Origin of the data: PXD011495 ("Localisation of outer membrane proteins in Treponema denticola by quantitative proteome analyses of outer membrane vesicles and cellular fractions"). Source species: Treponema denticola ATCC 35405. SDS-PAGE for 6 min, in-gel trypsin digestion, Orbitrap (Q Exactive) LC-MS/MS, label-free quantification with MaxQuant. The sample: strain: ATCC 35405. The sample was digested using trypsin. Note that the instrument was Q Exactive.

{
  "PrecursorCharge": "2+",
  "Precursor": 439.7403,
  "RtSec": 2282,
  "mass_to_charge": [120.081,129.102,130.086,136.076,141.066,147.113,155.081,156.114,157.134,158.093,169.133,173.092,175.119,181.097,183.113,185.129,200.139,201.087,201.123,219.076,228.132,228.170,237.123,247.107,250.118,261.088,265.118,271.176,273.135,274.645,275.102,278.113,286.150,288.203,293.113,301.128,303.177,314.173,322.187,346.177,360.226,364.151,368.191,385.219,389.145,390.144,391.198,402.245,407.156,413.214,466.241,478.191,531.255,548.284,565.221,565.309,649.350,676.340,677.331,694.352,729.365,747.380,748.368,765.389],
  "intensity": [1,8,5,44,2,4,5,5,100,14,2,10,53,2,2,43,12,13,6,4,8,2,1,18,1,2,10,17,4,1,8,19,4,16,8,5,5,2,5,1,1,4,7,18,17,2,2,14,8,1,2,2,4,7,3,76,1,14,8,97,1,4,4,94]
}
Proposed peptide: LAEYNLR
Confidence: near certain, 99%
Alternatives: none found
Mods: none
Precursor mass error: +0.3 ppm
Matched intensity: 87%
Backbone bonds with an ion: 6 of 6
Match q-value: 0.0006
From protein: DNA-directed RNA polymerase subunit alpha (rpoA, Q73PK8)
Position in protein: 320-326
Organism: Treponema denticola
What each peak is:
136.076 → imm(Y)
157.134 → a2
158.093 → y1-NH3
173.092 → internal-AE-CO
175.119 → y1
185.129 → b2
200.139 → internal-NL-CO
201.087 → internal-AE
228.132 → internal-NL
250.118 → internal-YN-CO
265.118 → internal-EY-CO
271.176 → y2-NH3
274.645 → y4-NH3²⁺
275.102 → internal-EY-H2O
278.113 → internal-YN
288.203 → y2
293.113 → internal-EY
314.173 → b3
364.151 → internal-AEY
385.219 → y3-NH3
389.145 → internal-EYN-H2O
391.198 → internal-YNL
402.245 → y3
407.156 → internal-EYN
478.191 → internal-AEYN
548.284 → y4-NH3
565.309 → y4
676.340 → y5-H2O
677.331 → y5-NH3
694.352 → y5
747.380 → y6-H2O
748.368 → y6-NH3
765.389 → y6